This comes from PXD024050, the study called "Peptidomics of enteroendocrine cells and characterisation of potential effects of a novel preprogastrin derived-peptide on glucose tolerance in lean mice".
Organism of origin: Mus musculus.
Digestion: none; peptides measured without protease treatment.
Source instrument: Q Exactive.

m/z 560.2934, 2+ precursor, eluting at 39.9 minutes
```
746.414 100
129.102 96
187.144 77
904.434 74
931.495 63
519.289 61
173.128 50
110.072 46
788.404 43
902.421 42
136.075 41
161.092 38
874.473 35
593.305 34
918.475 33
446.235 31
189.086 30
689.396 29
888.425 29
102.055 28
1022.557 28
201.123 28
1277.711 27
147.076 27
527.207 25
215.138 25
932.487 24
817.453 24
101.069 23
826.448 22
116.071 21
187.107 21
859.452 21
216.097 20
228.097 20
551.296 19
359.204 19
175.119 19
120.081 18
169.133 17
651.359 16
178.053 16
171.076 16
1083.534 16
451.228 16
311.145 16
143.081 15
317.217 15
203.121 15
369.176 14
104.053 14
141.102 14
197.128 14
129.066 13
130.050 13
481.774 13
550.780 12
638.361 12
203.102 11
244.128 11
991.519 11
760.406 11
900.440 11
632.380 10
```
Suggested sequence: TSGGAGGLGSLRS
ID confidence: 0.99
PTMs: none | Calculated monoisotopic mass: 1118.5680 Da | Precursor error: +3.8 ppm | Matched intensity: 24% | Bonds covered: 7 of 12 | Taxon: Mus musculus | Precursor neutral mass: 1118.572 Da
Ion assignments:
161.092: a2
171.076: b2-H2O
189.086: b2
228.097: b3-H2O
519.289: y5
632.380: y6
689.396: y7
746.414: y8
817.453: y9
874.473: y10
931.495: y11